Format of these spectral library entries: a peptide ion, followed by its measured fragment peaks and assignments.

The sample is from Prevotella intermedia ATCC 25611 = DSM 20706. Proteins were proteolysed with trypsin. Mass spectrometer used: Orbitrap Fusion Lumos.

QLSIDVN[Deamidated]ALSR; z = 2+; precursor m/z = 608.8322
[446.272]=100 y(4)
[775.394]=84 y(7)
[561.299]=82 y(5)
[975.509]=80 y(9)
[214.155]=69 a(2)
[660.368]=66 y(6)
[600.326]=55 p-H2O(2+)+i
[196.144]=41
[197.128]=41
[599.825]=39 p-H2O(2+)
[86.096]=36 Imm-L/I
[876.456]=32
[242.150]=27 b(2)
[224.139]=26 b(2)-H2O
[173.128]=25 LS-CO internal
[311.172]=21 b(3)-H2O
[888.477]=20 y(8)
[316.150]=20 SID internal
[175.119]=18 y(1)
[200.139]=17
[539.282]=15 b(5)-H2O
[379.234]=14
[312.155]=14 b(3)-NH3
[201.123]=13 LS internal
[228.134]=13
[225.123]=12 b(2)-NH3
[329.182]=11 b(3)
[397.245]=11
[375.235]=10 y(3)
[591.321]=9
[129.102]=9
[341.218]=8
[540.271]=8 b(5)-NH3
[101.071]=8 a(1)
[262.151]=8 y(2)
[120.080]=8
[544.274]=7 y(5)-NH3
[155.118]=7
[129.066]=7
[590.820]=7
[169.133]=6
[1089.597]=6 y(10)+i
[407.229]=6
[229.118]=6 ID internal
[425.239]=6 b(4)-NH3
[259.181]=6
[1088.594]=6 y(10)
[245.125]=5 y(2)-NH3
[136.075]=5
[989.541]=5
[141.066]=5
[753.377]=5 b(7)-H2O
[110.071]=5
[438.733]=4
[294.145]=4
[424.256]=4 b(4)-H2O
[143.118]=4
[932.442]=4
[406.244]=4
[821.449]=4
[358.208]=4 y(3)-NH3
[199.180]=4
[543.288]=4 y(5)-H2O
[638.350]=4 b(6)-H2O
Confidence in the match: 99%

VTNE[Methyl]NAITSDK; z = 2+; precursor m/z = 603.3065
[129.102]=100 y(1)-H2O
[483.251]=80
[240.134]=77
[965.492]=53
[147.112]=45 y(1)
[1005.484]=41 y(9)
[832.416]=40
[173.128]=39 a(2)
[450.219]=36 y(4)
[868.441]=34
[136.075]=32
[310.176]=31
[130.086]=29 y(1)-NH3
[797.404]=29
[748.386]=29 y(7)
[201.123]=27 b(2)
[891.435]=22 y(8)
[86.096]=21 Imm-L/I
[634.339]=17 y(6)
[169.097]=16
[931.486]=16
[349.173]=15 y(3)
[120.080]=15
[141.102]=15
[563.304]=14 y(5)
[216.098]=13
[159.076]=13
[230.113]=13
[732.364]=12
[337.186]=12
[203.102]=12
[157.097]=12
[944.424]=11
[359.193]=11
[222.124]=11
[258.108]=11
[234.145]=11
[1106.528]=11 y(10)
[731.369]=11
[292.166]=11
[235.143]=10
[593.312]=10
[172.071]=10
[783.946]=10
[263.069]=10
[175.119]=10
[116.070]=10
[315.166]=10 b(3)
[255.109]=10
[213.086]=10
[277.439]=9
[213.075]=9
[418.909]=9
[585.781]=9
[639.331]=9
[743.955]=9
[183.112]=9 b(2)-H2O
[638.318]=9
[369.365]=9
[212.306]=9
[531.255]=9
[547.893]=8
[216.009]=8
[129.066]=8
Confidence in the match: 90%

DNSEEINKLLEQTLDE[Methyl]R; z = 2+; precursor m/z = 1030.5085
[318.177]=100 y(2)
[1017.522]=71 y(8)
[1372.744]=63 y(11)
[1130.607]=59 y(9)
[904.438]=36 y(7)
[1258.698]=25 y(10)
[129.102]=21
[775.395]=20 y(6)
[230.077]=20 b(2)
[575.195]=20 b(5)
[175.119]=19 y(1)
[428.142]=19 b(4)-H2O
[1485.829]=18 y(12)
[136.075]=17
[1043.499]=15 b(9)
[1022.002]=14 p-NH3(2+)
[558.168]=14 b(5)-NH3
[178.243]=14
[1355.708]=14 y(11)-NH3
[228.134]=13 IN internal
[600.336]=12
[120.081]=12
[346.125]=12 SEE internal
[147.113]=12
[242.150]=12
[647.336]=10 y(5)
[1391.674]=10
[557.185]=10 b(5)-H2O
[317.110]=10 b(3)
[446.152]=10 b(4)
[1162.588]=10
[1367.681]=9
[433.204]=9 y(3)
[1615.870]=9 y(13)+i
[1021.516]=8
[973.499]=8
[1026.474]=8 b(9)-NH3
[234.124]=8
[226.117]=8
[1614.861]=7 y(13)
[329.182]=7
[341.146]=7
[1617.777]=7
[244.165]=7
[299.099]=7 b(3)-H2O
[298.176]=7
[217.082]=7 SE internal
[311.172]=7
[259.093]=6 EE internal
[202.082]=6 a(2)
[1366.680]=6
[504.275]=6
[270.108]=6
[1335.639]=5
[183.149]=5
[201.123]=5 LD-CO internal
[1149.571]=5
[356.229]=5 INK internal
[546.294]=5 y(4)
[229.119]=5 LD internal
[646.348]=5
[512.165]=5
[1285.626]=5 b(11)
[243.133]=5 EI internal
Confidence in the match: 90%